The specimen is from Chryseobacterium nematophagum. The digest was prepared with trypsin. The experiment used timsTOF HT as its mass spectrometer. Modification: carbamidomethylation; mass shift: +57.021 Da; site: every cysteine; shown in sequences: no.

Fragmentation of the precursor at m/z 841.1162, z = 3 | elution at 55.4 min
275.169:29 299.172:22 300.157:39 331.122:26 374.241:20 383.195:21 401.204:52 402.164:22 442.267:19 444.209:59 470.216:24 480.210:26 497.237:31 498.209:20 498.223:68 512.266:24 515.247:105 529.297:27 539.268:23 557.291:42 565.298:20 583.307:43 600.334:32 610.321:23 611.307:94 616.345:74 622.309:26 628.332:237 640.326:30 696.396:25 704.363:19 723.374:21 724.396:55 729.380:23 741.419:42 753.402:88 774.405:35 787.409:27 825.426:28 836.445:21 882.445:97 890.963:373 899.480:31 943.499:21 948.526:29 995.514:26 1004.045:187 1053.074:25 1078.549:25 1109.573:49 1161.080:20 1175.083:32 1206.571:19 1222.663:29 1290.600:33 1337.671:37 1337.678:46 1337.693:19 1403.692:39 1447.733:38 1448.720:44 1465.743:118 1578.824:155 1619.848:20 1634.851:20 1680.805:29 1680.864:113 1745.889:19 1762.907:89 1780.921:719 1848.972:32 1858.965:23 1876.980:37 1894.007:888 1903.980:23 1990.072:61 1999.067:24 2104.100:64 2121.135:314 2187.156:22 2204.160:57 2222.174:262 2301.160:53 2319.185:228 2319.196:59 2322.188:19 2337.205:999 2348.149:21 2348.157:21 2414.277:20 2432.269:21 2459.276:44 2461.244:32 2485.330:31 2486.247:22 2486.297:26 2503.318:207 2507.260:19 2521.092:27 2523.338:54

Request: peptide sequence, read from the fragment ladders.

Neutral mass 2520.327 Da (precursor m/z 841.1162, 3+).

y ladder from the C-terminus, baseline water + proton = 19.018:
y2 275.169: +256.151 = maybe K + Q; order not shown
y3 374.241: +99.072 = V
y5 616.345: +242.104 = maybe N + Q; order not shown
y6 753.402: +137.057 = H
y7 882.445: +129.043 = E
y9 1109.573: +227.128 = maybe A + R, or L/I + N, or Q + V; order not shown
y10 1222.663: +113.090 = L/I
y11 1337.678: +115.015 = D
y12 1465.743: +128.065 = Q
y13 1578.824: +113.081 = L/I
y15 1780.921: +202.097 = maybe A + M, or T + T; order not shown
y16 1894.007: +113.086 = L/I
y18 2121.135: +227.128 = maybe A + R, or L/I + N, or Q + V; order not shown
y19 2222.174: +101.039 = T
y20 2337.205: +115.031 = D
From the final y ion to the full peptide (MH+): 184.13 = maybe A + L/I; order not shown

With a proton (1.007) as the starting point, the b ladder from the N-terminus reads:
b? 300.157: +299.150 = maybe L/I + W; order not shown
b? 401.204: +101.047 = T
b? 515.247: +114.043 = N
b? 628.332: +113.085 = L/I
b? 741.419: +113.087 = L/I

That gives [gap 184.13]DTNLL[gap 202.097]LQDL[gap 227.128]EH[gap 242.104]V[gap 256.151]; these steps do not settle the rest. Each L may be isoleucine.

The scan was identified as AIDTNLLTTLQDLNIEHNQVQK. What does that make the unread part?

184.13 = AI (calculated 184.121)
202.097 = TT (calculated 202.095)
227.128 = NI (calculated 227.127)
242.104 = NQ (calculated 242.102)
256.151 = QK (calculated 256.154)
Whole peptide: calculated 2520.318 Da, measured 2520.327.

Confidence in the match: firm, 99%
Fragment ions:
m/z 2337.205: y(20)
m/z 1894.007: y(16)
m/z 1780.921: y(15)
m/z 890.963: y(15)(2+)
m/z 2121.135: y(18)
m/z 2222.174: y(19)
m/z 628.332: b(6)
m/z 1004.045: y(17)(2+)
m/z 1578.824: y(13)
m/z 1465.743: y(12)
m/z 515.247: b(5)
m/z 882.445: y(7)
m/z 611.307: b(6)-17
m/z 1762.907: y(15)-18
m/z 753.402: y(6)
m/z 616.345: y(5)
m/z 498.223: b(5)-17
m/z 2104.100: y(18)-17
m/z 1990.072: y(17)-17
m/z 2319.196: y(20)-18
m/z 444.209: IDTN internal
m/z 2204.160: y(19)-18
m/z 724.396: b(7)-17
m/z 401.204: b(4)
m/z 1109.573: y(9)
m/z 1337.678: y(11)
m/z 1448.720: y(12)-17
m/z 741.419: b(7)
m/z 300.157: b(3)
m/z 1447.733: y(12)-18
m/z 1876.980: y(16)-17
m/z 600.334: a(6)
m/z 497.237: b(5)-18
m/z 275.169: y(2)
m/z 1222.663: y(10)
m/z 610.321: b(6)-18
m/z 2432.269: y(21)-18
m/z 383.195: b(4)-18
m/z 374.241: y(3)
m/z 442.267: TNLL internal